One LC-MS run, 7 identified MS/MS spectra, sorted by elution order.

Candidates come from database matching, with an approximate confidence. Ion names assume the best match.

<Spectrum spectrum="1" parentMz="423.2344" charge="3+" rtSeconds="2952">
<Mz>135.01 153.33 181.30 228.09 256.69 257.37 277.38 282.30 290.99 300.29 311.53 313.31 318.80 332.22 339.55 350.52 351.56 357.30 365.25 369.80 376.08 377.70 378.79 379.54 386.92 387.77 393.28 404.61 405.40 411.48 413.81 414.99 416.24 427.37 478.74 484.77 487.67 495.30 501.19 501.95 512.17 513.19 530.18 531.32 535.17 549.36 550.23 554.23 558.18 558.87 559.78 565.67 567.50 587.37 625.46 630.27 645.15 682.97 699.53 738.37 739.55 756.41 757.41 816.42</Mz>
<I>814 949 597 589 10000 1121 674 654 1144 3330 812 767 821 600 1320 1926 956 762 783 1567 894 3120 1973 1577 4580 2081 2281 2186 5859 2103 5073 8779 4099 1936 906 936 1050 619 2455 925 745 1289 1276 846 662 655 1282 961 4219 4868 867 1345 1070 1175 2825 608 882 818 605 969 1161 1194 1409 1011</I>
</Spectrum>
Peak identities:
y1+: 153.33
y4+: 530.18
y6+: 756.41
y8++: 484.77
y9+++: 377.70
b2+: 300.29
b4++: 256.69
b5+: 625.46
b6+: 738.37
b8++: 501.19
b9++: 558.18
b2-H2O+: 282.30
b4-NH3+: 495.30
b9-H2O++: 549.36
b6++ or y6-H2O++: 369.80
b7++ or y7-H2O++: 427.37
ID: HR[Label:13C(6)]PDLIDFDK[Label:13C(6)]
Assignment confidence: very high, 99%
Formula: C44[13C]12H86N16O17; Share of listed intensity explained: 32%; Measured neutral mass: 1266.681 Da

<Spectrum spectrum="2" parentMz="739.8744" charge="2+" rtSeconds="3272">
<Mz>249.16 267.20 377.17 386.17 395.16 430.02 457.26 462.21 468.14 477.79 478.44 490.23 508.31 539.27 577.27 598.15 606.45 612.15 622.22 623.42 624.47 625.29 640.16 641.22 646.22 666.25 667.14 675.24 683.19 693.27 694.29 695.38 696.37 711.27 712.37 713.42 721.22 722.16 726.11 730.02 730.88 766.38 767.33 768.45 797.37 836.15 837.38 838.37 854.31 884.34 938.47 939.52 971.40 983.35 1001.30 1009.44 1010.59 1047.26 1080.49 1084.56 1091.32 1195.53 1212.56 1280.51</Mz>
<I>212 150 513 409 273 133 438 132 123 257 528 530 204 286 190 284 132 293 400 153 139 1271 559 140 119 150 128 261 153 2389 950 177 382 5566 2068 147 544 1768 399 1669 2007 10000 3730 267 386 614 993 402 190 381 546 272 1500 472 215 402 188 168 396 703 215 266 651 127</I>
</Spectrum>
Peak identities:
y5+: 625.29
y7+: 797.37
y8+: 884.34
y9+: 971.40
y10+: 1084.56
y11+: 1212.56
y12++: 675.24
b3+: 395.16
b4+: 508.31
b8+: 854.31
b9+: 1001.30
y11-NH3+: 1195.53
b2-H2O+: 249.16
b3-H2O+: 377.17
b4-H2O+: 490.23
b7-H2O+: 721.22
b7-NH3+: 722.16
b8-NH3+: 837.38
b9-H2O+: 983.35
b10-H2O+: 1080.49
b12-H2O+: 1280.51
a7+: 711.27
precursor-H2O++: 730.88
b8-NH3+ M+1: 838.37
ID: EHQISSGDFPSLR[Label:13C(6)]
Assignment confidence: very high, 99%
Formula: C57[13C]6H97N19O22; Share of listed intensity explained: 40%; Protein: EH domain-containing protein 1 (Ehd1, Q9WVK4); Measured neutral mass: 1477.734 Da

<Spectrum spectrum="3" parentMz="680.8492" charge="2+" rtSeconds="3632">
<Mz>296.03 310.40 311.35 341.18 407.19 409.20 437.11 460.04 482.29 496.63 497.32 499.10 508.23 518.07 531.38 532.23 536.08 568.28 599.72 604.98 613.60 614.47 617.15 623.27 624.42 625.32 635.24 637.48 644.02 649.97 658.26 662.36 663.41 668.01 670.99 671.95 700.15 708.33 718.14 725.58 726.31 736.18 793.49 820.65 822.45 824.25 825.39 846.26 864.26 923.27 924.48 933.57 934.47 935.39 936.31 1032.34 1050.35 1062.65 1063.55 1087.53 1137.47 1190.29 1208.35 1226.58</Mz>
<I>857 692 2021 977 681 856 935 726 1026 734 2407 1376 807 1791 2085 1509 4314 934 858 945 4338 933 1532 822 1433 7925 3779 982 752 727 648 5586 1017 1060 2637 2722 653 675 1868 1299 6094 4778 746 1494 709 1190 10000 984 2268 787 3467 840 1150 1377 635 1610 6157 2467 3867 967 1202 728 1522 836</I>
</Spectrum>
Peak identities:
y3+: 311.35
y4+: 497.32
y5+: 568.28
y6+: 625.32
y7+: 726.31
y8+: 825.39
y9+: 924.48
y10+: 1087.53
y12++: 637.48
b4+: 437.11
b5+: 536.08
b6+: 635.24
b7+: 736.18
b8+: 793.49
b9+: 864.26
b10+: 1050.35
b11+: 1137.47
b12+: 1208.35
b5-H2O+: 518.07
b6-H2O+: 617.15
b7-H2O+: 718.14
b9-H2O+: 846.26
b10-H2O+: 1032.34
b12-H2O+: 1190.29
a4+: 409.20
a5+: 508.23
precursor-H2O++: 671.95
ID: SADYVVTGAWSAK[Label:13C(6)]
Assignment confidence: very high, 99%
Formula: C55[13C]6H91N15O20; Share of listed intensity explained: 59%; Protein: Phosphoserine aminotransferase (Psat1, Q99K85); Measured neutral mass: 1359.684 Da

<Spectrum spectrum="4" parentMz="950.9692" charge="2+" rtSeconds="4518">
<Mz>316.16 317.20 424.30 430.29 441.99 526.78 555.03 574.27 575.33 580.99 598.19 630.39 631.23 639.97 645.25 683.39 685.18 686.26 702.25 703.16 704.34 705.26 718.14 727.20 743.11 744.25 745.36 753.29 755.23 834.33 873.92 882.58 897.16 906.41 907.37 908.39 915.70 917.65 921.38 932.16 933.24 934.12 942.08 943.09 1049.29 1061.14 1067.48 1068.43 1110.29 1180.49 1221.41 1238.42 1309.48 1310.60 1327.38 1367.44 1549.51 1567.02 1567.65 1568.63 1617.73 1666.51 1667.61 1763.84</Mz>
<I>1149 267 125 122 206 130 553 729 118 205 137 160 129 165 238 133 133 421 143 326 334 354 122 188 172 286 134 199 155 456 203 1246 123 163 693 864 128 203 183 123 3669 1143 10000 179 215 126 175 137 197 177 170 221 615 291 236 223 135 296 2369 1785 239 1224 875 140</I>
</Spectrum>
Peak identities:
y5+: 574.27
y6+: 703.16
y7+: 834.33
y10+: 1238.42
y13+: 1567.65
y15++: 882.58
b9+: 1067.48
y6-NH3+: 686.26
b3-H2O+: 316.16
b6-H2O+: 645.25
b10-H2O+: 1180.49
b11-H2O+: 1309.48
b14-NH3+: 1617.73
precursor-H2O++: 942.08
y5+ M+1: 575.33
b9+ M+1: 1068.43
y13+ M+1: 1568.63
ID: HPVSLEQYLMEGSYNK[Label:13C(6)]
Assignment confidence: very high, 99%
Formula: C78[13C]6H127N21O27S; Share of listed intensity explained: 56%; Protein: 26S proteasome non-ATPase regulatory subunit 8 (Psmd8, Q9CX56); Measured neutral mass: 1899.924 Da

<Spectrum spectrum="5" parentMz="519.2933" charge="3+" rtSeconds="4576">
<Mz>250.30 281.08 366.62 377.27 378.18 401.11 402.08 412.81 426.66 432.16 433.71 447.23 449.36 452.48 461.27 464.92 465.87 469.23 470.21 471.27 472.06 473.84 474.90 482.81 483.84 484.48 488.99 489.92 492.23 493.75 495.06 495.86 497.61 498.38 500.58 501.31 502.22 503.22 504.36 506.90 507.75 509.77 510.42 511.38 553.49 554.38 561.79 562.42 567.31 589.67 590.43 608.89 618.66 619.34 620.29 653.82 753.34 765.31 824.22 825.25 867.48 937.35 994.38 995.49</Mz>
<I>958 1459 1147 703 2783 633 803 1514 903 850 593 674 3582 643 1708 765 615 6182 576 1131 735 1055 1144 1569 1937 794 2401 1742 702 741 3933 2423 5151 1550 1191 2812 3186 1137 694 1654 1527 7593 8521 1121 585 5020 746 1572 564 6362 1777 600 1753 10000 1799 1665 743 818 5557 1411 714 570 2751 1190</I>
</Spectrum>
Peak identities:
y2+: 250.30
y3+: 378.18
y4+: 449.36
y5+: 562.42
y6+: 619.34
y7++: 366.62
y8++: 402.08
b6+: 753.34
b6++: 377.27
b7+: 824.22
b7++: 412.81
b8+: 937.35
b8++: 469.23
b9+: 994.38
b9++: 497.61
b10++: 554.38
b11++: 589.67
b12++: 653.82
y4-NH3+: 432.16
b9-H2O++: 488.99
y6+ M+1: 620.29
b7+ M+1: 825.25
b9+ M+1: 995.49
ID: HPELFEALGIAQPK[Label:13C(6)]
Assignment confidence: very high, 99%
Formula: C66[13C]6H112N18O20; Share of listed intensity explained: 50%; Protein: 26S proteasome regulatory subunit 8 (Psmc5, P62196); Measured neutral mass: 1554.858 Da

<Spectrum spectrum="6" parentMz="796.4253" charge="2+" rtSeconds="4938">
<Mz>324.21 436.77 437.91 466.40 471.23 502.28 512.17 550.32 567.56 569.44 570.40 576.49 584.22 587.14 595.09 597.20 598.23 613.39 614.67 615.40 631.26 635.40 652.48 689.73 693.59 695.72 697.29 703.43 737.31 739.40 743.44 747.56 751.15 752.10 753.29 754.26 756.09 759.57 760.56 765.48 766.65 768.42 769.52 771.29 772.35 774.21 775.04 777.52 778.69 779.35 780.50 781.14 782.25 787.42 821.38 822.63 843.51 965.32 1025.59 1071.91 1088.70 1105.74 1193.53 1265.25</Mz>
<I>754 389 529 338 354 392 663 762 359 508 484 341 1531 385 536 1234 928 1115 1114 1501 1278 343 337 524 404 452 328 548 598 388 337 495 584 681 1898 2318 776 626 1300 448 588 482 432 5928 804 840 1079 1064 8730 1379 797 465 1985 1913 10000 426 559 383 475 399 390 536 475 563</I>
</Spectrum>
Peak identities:
y4+: 512.17
y7+: 821.38
y10+: 1105.74
b7+: 771.29
b11+: 1193.53
b7-H2O+: 753.29
b7-NH3+: 754.26
precursor-H2O++: 787.42
b7+ M+1: 772.35
ID: NVLC[Carbamidomethyl]GNIPPDLFAR[Label:13C(6)]
Assignment confidence: very high, 99%
Formula: C64[13C]6H112N20O20S; Share of listed intensity explained: 35%; Protein: Transcription elongation factor A protein 1 (Tcea1, P10711); Measured neutral mass: 1590.836 Da

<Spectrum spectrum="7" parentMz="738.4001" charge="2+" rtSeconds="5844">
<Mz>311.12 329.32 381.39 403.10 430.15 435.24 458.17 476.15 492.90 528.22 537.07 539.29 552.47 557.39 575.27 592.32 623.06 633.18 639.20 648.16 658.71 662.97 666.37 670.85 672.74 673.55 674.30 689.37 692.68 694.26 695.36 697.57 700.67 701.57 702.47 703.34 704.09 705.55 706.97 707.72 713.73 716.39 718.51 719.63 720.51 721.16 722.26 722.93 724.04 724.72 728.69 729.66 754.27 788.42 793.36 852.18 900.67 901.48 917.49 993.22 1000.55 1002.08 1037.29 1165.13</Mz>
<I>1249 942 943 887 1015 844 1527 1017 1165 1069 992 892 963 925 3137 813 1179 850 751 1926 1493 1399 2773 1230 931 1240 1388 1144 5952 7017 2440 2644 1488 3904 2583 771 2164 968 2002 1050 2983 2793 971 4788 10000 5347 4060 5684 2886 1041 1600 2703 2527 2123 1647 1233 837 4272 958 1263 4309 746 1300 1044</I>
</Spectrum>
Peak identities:
y3+: 311.12
y5+: 552.47
y6+: 639.20
y7+: 754.27
y8+: 901.48
y9+: 1000.55
y12++: 666.37
b5+: 476.15
b6+: 575.27
b10+: 1037.29
b5-H2O+: 458.17
b6-H2O+: 557.39
precursor-H2O++: 729.66
ID: GSIFAVFDSIQSAK[Label:13C(6)]
Assignment confidence: very high, 99%
Formula: C61[13C]6H104N16O21; Share of listed intensity explained: 20%; Protein: Lupus La protein homolog (Ssb, P32067); Measured neutral mass: 1474.786 Da

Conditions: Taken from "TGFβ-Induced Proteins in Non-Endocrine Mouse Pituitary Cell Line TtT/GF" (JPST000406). The sample analysed here came from Mus musculus. The sample: strain: TtT/GF; material: cultured cells; silac mix: vehicle (light) and SB431542 TGFβ receptor I inhibitor (heavy); fraction: fraction 7. The proteins underwent trypsin digestion. The peptides were measured on LTQ Orbitrap. Fragment m/z values are accurate only to about 0.5.